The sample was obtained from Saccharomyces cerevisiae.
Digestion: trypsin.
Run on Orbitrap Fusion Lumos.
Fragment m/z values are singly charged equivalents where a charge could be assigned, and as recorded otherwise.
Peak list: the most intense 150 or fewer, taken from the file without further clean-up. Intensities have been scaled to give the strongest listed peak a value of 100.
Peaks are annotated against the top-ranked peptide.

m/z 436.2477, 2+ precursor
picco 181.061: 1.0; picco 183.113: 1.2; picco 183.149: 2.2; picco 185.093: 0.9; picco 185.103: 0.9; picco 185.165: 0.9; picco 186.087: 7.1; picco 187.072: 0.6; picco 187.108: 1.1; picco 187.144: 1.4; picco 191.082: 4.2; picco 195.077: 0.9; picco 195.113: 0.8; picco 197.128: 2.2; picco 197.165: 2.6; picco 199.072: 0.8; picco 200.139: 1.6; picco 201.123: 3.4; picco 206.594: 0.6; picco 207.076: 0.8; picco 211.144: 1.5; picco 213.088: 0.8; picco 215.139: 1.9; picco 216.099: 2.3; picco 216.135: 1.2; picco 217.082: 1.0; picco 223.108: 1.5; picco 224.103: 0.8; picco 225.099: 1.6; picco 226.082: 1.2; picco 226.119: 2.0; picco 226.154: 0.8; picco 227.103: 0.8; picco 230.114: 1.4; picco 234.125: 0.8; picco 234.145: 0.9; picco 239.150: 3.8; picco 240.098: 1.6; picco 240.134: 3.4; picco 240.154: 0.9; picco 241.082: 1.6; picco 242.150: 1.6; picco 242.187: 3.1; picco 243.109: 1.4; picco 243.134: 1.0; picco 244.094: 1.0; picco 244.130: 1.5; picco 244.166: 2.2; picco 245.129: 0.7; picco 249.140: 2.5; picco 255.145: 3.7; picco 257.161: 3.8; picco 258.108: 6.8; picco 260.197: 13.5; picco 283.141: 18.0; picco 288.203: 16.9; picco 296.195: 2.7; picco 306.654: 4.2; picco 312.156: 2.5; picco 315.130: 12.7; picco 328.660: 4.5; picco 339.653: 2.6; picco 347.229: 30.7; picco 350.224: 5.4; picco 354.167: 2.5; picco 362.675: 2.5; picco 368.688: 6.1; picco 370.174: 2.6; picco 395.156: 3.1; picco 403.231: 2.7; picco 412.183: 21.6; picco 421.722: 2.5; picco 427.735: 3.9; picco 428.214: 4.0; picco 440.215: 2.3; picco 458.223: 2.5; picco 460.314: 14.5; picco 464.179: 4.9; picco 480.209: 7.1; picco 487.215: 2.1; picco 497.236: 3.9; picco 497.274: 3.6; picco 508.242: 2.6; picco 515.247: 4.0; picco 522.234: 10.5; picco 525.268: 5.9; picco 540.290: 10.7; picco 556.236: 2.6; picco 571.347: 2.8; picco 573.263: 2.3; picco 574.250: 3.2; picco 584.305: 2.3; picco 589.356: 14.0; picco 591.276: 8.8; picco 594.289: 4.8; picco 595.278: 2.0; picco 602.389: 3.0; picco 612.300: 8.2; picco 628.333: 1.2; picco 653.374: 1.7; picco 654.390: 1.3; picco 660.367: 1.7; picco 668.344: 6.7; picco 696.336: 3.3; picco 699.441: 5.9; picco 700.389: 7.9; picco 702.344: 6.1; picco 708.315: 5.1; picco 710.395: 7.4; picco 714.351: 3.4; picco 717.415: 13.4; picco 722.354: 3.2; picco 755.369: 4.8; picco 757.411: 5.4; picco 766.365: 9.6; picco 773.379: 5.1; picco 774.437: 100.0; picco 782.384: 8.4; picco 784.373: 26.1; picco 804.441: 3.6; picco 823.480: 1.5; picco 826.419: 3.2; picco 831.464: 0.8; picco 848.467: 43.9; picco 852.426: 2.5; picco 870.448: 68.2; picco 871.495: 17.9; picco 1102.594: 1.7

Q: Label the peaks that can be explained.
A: 260.197 is y2 | 347.229 is y3 | 460.314 is y4 | 589.356 is y5 | 717.415 is y6 | 774.437 is y7 | 283.141 is b3 | 412.183 is b4 | 525.268 is b5 | 612.300 is b6 | 242.187 is y2-H2O | 571.347 is y5-H2O | 700.389 is y6-NH3 | 757.411 is y7-NH3 | 395.156 is b4-NH3 | 508.242 is b5-NH3 | 594.289 is b6-H2O | 595.278 is b6-NH3 | 255.145 is a3 | 497.274 is a5 | 584.305 is a6 | 427.735 is prec-NH3^2 | 871.495 is prec | 315.130 is int. GQE | 428.214 is int. GQEI | 458.223 is int. QEIS

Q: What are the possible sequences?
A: PGQEISLK
Confidence: very high
Could also be: none close